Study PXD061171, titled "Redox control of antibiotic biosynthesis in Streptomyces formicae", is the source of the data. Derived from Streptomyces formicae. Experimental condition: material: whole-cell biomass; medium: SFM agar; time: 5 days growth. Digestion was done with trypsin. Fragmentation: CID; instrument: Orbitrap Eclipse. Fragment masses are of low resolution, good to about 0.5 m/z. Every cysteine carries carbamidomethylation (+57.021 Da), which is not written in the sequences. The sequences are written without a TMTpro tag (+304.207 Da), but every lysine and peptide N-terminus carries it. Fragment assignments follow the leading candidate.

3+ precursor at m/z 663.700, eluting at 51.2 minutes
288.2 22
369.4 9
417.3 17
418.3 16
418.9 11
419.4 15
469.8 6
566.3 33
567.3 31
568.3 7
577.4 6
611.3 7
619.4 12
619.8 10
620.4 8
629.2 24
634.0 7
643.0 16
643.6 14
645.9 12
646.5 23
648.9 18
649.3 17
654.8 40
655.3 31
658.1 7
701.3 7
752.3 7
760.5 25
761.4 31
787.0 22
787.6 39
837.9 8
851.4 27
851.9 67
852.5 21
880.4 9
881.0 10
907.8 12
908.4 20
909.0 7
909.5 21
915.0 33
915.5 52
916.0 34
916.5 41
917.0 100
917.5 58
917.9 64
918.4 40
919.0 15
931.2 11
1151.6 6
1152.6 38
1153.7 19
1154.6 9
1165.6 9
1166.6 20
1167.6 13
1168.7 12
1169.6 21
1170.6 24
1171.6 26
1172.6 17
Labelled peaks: 288.2 -> y2, 369.4 -> b1(2+), 417.3 -> y3, 418.9 -> b2(2+), 469.8 -> b3(2+), 577.4 -> y10(2+), 619.4 -> b6(2+), 658.1 -> p-18(3+), 701.3 -> b7(2+), 752.3 -> y6, 787.0 -> b9(2+), 851.9 -> b10(2+), 908.4 -> b11(2+)
Candidate sequences:
- KVTGNEYGDEIR	0.90
Mods: only the fixed ones | Theoretical neutral mass: 1988.0824 Da | Explained intensity: 15% | Cleavages seen: 8 of 11 | Precursor neutral mass: 1988.078 Da